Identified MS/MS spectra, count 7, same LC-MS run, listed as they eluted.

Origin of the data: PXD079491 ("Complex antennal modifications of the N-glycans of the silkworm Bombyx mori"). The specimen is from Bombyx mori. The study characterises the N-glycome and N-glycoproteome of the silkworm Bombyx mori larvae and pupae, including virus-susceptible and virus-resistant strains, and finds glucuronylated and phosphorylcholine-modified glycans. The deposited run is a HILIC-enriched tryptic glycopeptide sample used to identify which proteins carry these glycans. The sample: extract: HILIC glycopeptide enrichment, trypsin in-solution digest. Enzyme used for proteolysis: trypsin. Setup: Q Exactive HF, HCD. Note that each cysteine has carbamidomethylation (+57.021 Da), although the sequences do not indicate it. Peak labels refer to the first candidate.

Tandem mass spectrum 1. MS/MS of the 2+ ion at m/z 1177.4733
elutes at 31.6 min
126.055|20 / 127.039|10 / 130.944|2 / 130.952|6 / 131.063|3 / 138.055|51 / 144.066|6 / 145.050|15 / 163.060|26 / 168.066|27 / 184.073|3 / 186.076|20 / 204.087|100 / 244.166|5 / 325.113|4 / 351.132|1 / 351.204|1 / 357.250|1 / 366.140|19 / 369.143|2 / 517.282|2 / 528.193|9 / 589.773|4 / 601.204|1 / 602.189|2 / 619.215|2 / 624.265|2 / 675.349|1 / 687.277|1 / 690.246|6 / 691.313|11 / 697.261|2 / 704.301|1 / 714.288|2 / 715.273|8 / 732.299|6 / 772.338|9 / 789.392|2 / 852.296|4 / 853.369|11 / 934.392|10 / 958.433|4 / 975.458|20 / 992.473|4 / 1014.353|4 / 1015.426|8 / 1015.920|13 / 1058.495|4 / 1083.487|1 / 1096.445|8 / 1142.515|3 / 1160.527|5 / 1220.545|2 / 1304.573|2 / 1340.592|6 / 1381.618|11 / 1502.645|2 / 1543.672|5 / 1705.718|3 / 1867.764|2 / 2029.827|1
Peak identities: y2 (244.166) | y3 (357.250) | y4 (517.282) | y6 (675.349) | y7 (789.392) | b6 (619.215) | b7 (732.299) | b6-18 (601.204) | b6-17 (602.189) | b7-18 (714.288) | b7-17 (715.273) | a7 (704.301) | oxonium HexNAc fragment (138.055) | oxonium HexNAc fragment (144.066) | oxonium HexNAc-2H2O (168.066) | oxonium HexNAc-H2O (186.076) | oxonium HexNAc (204.087) | oxonium HexHexNAc (366.140) | oxonium Hex2HexNAc (528.193) | Y1^2+ (589.773) | Y2^2+ (691.313) | Y3^2+ (772.338) | Y4^2+ (853.369) | Y5^2+ (934.392) | Y0 (975.458) | Y2 (1381.618) | Y3 (1543.672) | Y4 (1705.718) | Y5 (1867.764)
ID: ADN[Glycan:HexNAc2Hex6]GTCIPK, probability 90%
Bonds covered: 5 of 8
Order taken from the database: A1-D2, G4-T5, P8-K9

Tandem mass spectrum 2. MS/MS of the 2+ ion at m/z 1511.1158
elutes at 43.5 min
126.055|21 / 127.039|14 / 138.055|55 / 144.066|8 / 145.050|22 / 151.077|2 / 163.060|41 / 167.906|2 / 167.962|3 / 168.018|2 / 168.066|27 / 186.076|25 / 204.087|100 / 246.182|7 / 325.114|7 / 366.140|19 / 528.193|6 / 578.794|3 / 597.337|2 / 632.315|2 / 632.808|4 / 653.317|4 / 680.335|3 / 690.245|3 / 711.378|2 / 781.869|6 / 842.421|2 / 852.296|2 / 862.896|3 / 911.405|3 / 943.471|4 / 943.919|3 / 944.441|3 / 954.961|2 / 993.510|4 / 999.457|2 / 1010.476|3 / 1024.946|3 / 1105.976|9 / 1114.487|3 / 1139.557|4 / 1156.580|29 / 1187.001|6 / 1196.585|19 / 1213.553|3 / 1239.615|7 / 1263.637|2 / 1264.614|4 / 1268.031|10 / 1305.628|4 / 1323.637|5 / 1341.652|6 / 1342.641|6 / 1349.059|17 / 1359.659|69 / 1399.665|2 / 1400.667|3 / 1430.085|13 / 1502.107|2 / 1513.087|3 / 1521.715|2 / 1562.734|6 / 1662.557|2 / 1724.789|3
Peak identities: y2 (246.182) | y5 (597.337) | y6 (711.378) | y7 (842.421) | y8 (943.471) | b8 (911.405) | b9 (1010.476) | oxonium HexNAc fragment (138.055) | oxonium HexNAc fragment (144.066) | oxonium HexNAc-2H2O (168.066) | oxonium HexNAc-H2O (186.076) | oxonium HexNAc (204.087) | oxonium HexHexNAc (366.140) | oxonium Hex2HexNAc (528.193) | Y0^2+ (578.794) | Y1^2+ (680.335) | Y2^2+ (781.869) | Y3^2+ (862.896) | Y4^2+ (943.919) | Y5^2+ (1024.946) | Y0 (1156.580) | Y1 (1359.659) | Y2 (1562.734) | Y3 (1724.789)
ID: N[Glycan:HexNAc2Hex9]VTMNHVDVK, probability 90%
Bonds covered: 6 of 9
Order taken from the database: N1-V2, H6-D8

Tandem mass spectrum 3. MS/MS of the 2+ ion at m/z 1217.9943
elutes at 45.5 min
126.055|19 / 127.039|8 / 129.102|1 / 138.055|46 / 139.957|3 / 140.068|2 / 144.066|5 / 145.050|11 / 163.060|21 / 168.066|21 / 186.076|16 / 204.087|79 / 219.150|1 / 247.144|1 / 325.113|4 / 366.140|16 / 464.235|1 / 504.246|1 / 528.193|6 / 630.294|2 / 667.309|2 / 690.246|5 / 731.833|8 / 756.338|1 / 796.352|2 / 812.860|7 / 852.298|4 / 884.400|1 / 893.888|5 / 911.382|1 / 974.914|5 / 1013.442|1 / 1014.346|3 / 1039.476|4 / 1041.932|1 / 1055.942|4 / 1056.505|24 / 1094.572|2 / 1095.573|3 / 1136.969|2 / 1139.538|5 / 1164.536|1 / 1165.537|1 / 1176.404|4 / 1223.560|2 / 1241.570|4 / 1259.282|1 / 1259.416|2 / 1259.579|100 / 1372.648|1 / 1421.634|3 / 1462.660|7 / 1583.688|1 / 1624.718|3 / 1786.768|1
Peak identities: b2 (247.144) | b4 (504.246) | b5 (667.309) | b6 (796.352) | y1-18 (129.102) | a2 (219.150) | oxonium HexNAc fragment (138.055) | oxonium HexNAc fragment (144.066) | oxonium HexNAc-2H2O (168.066) | oxonium HexNAc-H2O (186.076) | oxonium HexNAc (204.087) | oxonium HexHexNAc (366.140) | oxonium Hex2HexNAc (528.193) | Y1^2+ (630.294) | Y2^2+ (731.833) | Y3^2+ (812.860) | Y4^2+ (893.888) | Y5^2+ (974.914) | Y0 (1056.505) | Y1 (1259.579) | Y2 (1462.660) | Y3 (1624.718) | Y4 (1786.768)
ID: VFEQYEN[Glycan:HexNAc2Hex6]K, probability 90%
Bonds covered: 4 of 7
Order taken from the database: V1-F2, E3-Q4, N7-K8

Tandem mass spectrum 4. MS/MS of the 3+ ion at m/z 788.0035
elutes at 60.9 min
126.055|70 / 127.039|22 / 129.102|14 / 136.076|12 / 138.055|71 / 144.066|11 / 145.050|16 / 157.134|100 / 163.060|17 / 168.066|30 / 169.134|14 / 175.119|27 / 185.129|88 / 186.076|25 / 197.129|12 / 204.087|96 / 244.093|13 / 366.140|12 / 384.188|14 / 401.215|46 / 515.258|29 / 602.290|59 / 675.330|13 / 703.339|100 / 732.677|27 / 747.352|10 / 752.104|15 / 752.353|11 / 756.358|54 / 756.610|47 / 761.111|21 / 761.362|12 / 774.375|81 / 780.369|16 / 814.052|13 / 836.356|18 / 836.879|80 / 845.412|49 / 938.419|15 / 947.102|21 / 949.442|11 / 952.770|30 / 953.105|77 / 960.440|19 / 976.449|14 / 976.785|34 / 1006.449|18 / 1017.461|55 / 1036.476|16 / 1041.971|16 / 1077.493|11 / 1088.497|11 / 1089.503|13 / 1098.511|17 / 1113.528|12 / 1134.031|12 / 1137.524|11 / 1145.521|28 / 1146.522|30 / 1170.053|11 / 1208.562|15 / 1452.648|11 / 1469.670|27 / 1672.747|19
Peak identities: y7 (836.356) | y8 (949.442) | y9 (1036.476) | y10 (1137.524) | y11 (1208.562) | y1-18 (129.102) | b11-18 (1145.521) | oxonium HexNAc fragment (138.055) | oxonium HexNAc fragment (144.066) | oxonium HexNAc-2H2O (168.066) | oxonium HexNAc-H2O (186.076) | oxonium HexNAc (204.087) | oxonium HexHexNAc (366.140) | Y1^2+ (836.879) | Y2^2+ (938.419) | Y0 (1469.670) | Y1 (1672.747) | b11-18 13C (1146.522)
ID: FNATSINQSEACK, carrying an N-glycan of composition HexNAc2Hex3 (+892.317 Da) at an undetermined site, probability 90%

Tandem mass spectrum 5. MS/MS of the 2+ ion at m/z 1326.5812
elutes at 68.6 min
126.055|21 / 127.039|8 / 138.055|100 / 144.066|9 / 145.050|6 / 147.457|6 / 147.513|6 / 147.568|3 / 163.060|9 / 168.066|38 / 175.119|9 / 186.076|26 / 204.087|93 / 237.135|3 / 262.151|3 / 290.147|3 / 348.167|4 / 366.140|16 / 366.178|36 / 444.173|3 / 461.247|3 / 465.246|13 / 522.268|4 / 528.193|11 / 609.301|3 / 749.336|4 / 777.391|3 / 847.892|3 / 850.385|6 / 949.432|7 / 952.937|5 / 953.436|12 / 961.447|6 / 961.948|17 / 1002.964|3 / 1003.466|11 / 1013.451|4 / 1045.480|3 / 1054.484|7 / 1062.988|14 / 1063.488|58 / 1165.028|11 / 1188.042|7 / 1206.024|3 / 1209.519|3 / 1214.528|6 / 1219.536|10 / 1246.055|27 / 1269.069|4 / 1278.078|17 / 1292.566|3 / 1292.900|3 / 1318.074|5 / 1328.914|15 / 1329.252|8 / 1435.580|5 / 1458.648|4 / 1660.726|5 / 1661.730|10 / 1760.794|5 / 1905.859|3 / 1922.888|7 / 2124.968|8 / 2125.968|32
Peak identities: y1 (175.119) | y2 (262.151) | y4 (461.247) | y6 (749.336) | y7 (850.385) | y8 (1013.451) | b3 (366.178) | b4 (465.246) | b5 (522.268) | b6 (609.301) | b15 (1660.726) | b3-18 (348.167) | b8-18 (777.391) | oxonium HexNAc fragment (138.055) | oxonium HexNAc fragment (144.066) | oxonium HexNAc-2H2O (168.066) | oxonium HexNAc-H2O (186.076) | oxonium HexNAc (204.087) | oxonium HexHexNAc (366.140) | oxonium Hex2HexNAc (528.193) | Y0^2+ (961.447) | Y1^2+ (1062.988) | Y1 (2124.968) | internal HV (237.135) | b15 13C (1661.730)
ID: DLHVGSSVN[Glycan:HexNAc2Hex2]YTCQAQSR, probability 90%
Bonds covered: 10 of 16
Order taken from the database: D1-H3, S7-N9, C12-Q13, A14-Q15

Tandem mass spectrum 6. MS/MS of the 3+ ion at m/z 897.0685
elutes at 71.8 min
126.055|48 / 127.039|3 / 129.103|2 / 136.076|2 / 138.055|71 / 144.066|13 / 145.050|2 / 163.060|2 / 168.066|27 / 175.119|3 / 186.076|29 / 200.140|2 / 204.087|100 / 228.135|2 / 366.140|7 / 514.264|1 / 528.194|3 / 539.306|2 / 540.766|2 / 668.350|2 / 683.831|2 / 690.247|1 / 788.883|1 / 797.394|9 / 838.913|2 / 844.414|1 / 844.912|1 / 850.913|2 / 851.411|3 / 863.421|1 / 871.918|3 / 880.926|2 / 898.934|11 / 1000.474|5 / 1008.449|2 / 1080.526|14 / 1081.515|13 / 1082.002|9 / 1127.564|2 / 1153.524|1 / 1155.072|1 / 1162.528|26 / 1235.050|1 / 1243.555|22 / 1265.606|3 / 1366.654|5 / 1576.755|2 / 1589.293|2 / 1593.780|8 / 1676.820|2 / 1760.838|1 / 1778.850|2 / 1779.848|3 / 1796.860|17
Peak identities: y1 (175.119) | y4 (539.306) | y5 (668.350) | y8 (1080.526) | y8^2+ (540.766) | y10 (1265.606) | y11 (1366.654) | y11^2+ (683.831) | b2 (228.135) | b5 (514.264) | b7 (797.394) | a2 (200.140) | oxonium HexNAc fragment (138.055) | oxonium HexNAc fragment (144.066) | oxonium HexNAc-2H2O (168.066) | oxonium HexNAc-H2O (186.076) | oxonium HexNAc (204.087) | oxonium HexHexNAc (366.140) | oxonium Hex2HexNAc (528.194) | Y1^2+ (898.934) | Y2^2+ (1000.474) | Y4^2+ (1162.528) | Y5^2+ (1243.555) | Y0 (1593.780) | Y1 (1796.860)
ID: N[Glycan:HexNAc3Hex3]ITGQPWEEHQVR, probability 90%
Bonds covered: 7 of 12
Order taken from the database: N1-I2, G4-Q5, P6-W7, H10-V12

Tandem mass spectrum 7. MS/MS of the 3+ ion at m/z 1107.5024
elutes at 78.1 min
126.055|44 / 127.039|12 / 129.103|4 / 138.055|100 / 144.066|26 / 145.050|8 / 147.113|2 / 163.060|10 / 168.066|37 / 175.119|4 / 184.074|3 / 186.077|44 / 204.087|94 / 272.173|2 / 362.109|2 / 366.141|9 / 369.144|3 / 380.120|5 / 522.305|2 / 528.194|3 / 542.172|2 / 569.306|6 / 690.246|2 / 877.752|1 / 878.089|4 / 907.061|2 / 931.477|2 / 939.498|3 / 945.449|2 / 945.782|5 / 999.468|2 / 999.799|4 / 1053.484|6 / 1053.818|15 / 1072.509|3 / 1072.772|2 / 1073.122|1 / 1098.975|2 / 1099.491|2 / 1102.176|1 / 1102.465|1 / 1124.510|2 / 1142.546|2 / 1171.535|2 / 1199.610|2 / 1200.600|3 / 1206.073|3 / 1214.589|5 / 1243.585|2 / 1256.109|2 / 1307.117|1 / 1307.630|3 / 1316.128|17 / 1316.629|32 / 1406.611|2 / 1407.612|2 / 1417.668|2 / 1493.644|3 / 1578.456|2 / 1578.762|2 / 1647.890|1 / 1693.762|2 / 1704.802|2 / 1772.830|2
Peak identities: y1 (147.113) | y8 (931.477) | y12 (1406.611) | y13 (1493.644) | y15 (1693.762) | b5 (522.305) | y1-18 (129.103) | y10-18 (1171.535) | oxonium HexNAc fragment (138.055) | oxonium HexNAc fragment (144.066) | oxonium HexNAc-2H2O (168.066) | oxonium HexNAc-H2O (186.077) | oxonium HexNAc (204.087) | oxonium HexHexNAc (366.141) | oxonium Hex2HexNAc (528.194) | Y1^3+ (877.752) | Y2^3+ (945.449) | Y3^3+ (999.468) | Y4^3+ (1053.484) | Y0^2+ (1214.589) | Y1^2+ (1316.128) | Y2^2+ (1417.668) | Y1^3+ 13C (878.089) | Y2^3+ 13C (945.782) | Y3^3+ 13C (999.799) | Y4^3+ 13C (1053.818) | Y1^2+ 13C (1316.629) | y12 13C (1407.612)
ID: LATVHN[Glycan:HexNAc2Hex3]VTVSGCEESSSHCILK, probability 90%
Bonds covered: 6 of 21
Order taken from the database: L1-H5, N6-V7, T8-V9, G11-E14, S15-L21